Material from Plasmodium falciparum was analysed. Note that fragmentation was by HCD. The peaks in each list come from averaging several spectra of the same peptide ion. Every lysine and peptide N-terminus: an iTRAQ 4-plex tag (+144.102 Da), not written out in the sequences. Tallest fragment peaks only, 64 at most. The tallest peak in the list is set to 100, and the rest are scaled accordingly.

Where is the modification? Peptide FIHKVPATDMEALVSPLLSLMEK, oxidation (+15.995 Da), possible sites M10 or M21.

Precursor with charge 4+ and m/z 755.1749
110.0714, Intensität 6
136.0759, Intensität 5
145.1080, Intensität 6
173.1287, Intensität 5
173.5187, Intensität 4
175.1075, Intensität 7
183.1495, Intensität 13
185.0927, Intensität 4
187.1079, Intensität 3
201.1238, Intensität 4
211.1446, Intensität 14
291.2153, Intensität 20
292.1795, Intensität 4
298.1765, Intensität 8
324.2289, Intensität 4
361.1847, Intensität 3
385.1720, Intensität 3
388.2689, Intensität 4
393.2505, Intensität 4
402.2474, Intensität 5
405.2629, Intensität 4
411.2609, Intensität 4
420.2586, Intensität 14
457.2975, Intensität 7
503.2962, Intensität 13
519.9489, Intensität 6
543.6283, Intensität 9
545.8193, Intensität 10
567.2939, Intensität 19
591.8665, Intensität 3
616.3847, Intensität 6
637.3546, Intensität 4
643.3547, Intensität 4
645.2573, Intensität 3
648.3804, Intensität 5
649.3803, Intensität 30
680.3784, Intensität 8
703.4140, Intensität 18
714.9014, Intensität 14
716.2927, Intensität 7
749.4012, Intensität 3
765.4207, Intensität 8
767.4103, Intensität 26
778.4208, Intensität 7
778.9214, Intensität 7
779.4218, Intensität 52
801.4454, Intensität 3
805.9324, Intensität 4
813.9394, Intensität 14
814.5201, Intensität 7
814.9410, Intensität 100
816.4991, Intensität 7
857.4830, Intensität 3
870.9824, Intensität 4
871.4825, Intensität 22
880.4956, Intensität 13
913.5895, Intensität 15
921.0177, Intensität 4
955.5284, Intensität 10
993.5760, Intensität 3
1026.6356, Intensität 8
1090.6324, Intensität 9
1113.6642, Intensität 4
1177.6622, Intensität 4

The modification is assigned to M21: FIHKVPATDMEALVSPLLSLM[+15.9949]EK. M21 accounts for y5 at 767.4103, b11 2+ at 779.4218 and b12 2+ at 814.9410, which M10 cannot do.

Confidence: 0.99
Assigned peaks: 110.0714 immonium H; 145.1080 cleaved tag; 173.1287 int(LS-CO); 183.1495 int(PL-CO); 185.0927 int(SP); 187.1079 int(VS); 201.1238 int(LS); 211.1446 int(PL); 291.2153 y1; 292.1795 b1; 298.1765 int(SPL); 324.2289 int(PLL); 385.1720 int(PATD); 402.2474 y2-H2O; 405.2629 b2; 411.2609 int(SPLL); 420.2586 y2; 457.2975 b5 2+; 503.2962 y3-CH4SO; 519.9489 b11 3+; 543.6283 b12 3+; 545.8193 y8 2+; 567.2939 y3; 591.8665 b8 2+; 616.3847 y4-CH4SO; 643.3547 b15 3+; 645.2573 int(PATDME); 649.3803 b9 2+; 680.3784 y4; 703.4140 y5-CH4SO; 714.9014 b10 2+; 749.4012 y5-H2O; 767.4103 y5; 779.4218 b11 2+; 805.9324 b12-H2O 2+; 814.5201 b4; 814.9410 b12 2+; 816.4991 y6-CH4SO; 871.4825 b13 2+; 880.4956 y6; 913.5895 b5; 921.0177 b14 2+; 955.5284 b15-H2O 2+; 993.5760 y7; 1026.6356 y8-CH4SO; 1090.6324 y8; 1113.6642 y9-CH4SO; 1177.6622 y9